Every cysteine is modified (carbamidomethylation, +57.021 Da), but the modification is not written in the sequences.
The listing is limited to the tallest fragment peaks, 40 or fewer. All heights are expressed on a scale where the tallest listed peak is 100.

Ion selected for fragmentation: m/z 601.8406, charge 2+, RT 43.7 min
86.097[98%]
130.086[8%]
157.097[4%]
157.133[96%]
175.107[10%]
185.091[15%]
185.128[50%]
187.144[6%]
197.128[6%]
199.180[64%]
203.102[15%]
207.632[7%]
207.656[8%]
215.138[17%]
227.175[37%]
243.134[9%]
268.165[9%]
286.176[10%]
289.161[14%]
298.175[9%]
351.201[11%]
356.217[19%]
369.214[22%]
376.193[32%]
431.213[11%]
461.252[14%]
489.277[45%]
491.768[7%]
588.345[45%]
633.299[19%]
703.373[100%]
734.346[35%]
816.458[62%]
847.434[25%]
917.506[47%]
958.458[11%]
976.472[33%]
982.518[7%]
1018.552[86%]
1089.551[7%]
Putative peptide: AITTLDVLSGGR, 0.99
Modifications: none
Molecular formula: C51H91N15O18
Theoretical neutral mass: 1201.6667 Da
Precursor mass error: -0.0 ppm
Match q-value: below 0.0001
Source protein: Luciferase-like monooxygenase (RAM_02925, A0A9R0NR31)
Position in protein: 94-105
Residues whose order the peaks leave open: A1-I2, G10-R12
Annotation: 289.16 y3, 376.19 y4, 489.28 y5, 588.35 y6, 703.37 y7, 816.46 y8, 917.51 y9, 1018.55 y10, 185.13 b2, 286.18 b3, 268.17 b3-H2O, 369.21 b4-H2O, 157.13 a2, 175.11 int. TT-CO, 185.09 int. TT-H2O, 187.14 int. IT-CO, 197.13 int. IT-H2O, 203.10 int. TT, 215.14 int. IT, 431.21 int. TTLD, 86.10 imm L/I
Apparently also in the isolation window: LLEITGDWQK (2+), giving 227.18 b2, 356.22 b3, 461.25 y3, 633.30 y5, 734.35 y6, 847.43 y7, 976.47 y8, 1089.55 y9

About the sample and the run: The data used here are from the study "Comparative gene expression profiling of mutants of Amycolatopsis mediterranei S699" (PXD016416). The sample comes from Amycolatopsis mediterranei S699. Sample details: material: cells. Digestion enzyme: trypsin. Tandem mass spectra were obtained on Q Exactive.